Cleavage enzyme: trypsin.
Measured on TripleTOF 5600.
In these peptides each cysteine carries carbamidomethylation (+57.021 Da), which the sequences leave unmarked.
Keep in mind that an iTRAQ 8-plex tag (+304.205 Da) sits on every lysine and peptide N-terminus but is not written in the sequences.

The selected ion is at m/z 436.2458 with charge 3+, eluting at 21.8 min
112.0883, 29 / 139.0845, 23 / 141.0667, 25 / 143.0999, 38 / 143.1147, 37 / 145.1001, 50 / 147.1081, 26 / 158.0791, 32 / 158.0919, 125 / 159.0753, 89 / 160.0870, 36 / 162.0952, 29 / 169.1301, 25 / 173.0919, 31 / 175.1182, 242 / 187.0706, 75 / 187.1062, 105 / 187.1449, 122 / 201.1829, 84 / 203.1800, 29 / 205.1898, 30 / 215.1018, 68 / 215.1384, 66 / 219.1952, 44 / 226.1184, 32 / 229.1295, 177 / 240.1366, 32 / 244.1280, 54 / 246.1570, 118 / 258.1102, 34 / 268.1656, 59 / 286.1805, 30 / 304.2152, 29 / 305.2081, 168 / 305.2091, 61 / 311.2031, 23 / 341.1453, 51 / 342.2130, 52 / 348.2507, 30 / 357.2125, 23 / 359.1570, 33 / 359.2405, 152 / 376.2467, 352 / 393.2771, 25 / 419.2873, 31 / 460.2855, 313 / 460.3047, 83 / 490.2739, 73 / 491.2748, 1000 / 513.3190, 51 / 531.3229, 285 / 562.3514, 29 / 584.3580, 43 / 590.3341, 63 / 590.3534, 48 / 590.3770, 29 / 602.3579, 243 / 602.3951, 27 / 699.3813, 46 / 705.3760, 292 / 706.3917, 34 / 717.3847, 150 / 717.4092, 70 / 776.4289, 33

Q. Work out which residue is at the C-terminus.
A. Arginine, i.e. R.

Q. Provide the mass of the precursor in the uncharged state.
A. The calculation (m/z − 1.00728) × 3 returns 1305.716 Da.

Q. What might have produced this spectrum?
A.
#1 ADVDAATLAR, firm, 99%

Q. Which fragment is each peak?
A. 491.2748 -> b2; 376.2467 -> b1; 460.2855 -> y4; 705.3760 -> b4; 531.3229 -> y5; 602.3579 -> y6; 175.1182 -> y1; 229.1295 -> y2-NH3; 359.2405 -> y3; 717.3847 -> y7; 158.0919 -> y1-NH3; 187.1449 -> int(TL-CO); 246.1570 -> y2; 187.1062 -> int(DV-CO); 159.0753 -> int(DA-CO); 187.0706 -> int(DA); 215.1018 -> int(DV); 215.1384 -> int(TL); 305.2091 -> tag ion; 244.1280 -> int(AAT); 342.2130 -> y3-NH3; 513.3190 -> y5-H2O; 590.3534 -> b3; 699.3813 -> y7-H2O; 584.3580 -> y6-H2O; 359.1570 -> int(DAAT); 226.1184 -> int(AAT-H2O); 173.0919 -> int(AT); 348.2507 -> a1; 562.3514 -> a3; 357.2125 -> int(AATL)

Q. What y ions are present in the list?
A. y1, y2, y3, y4, y5, y6 and y7.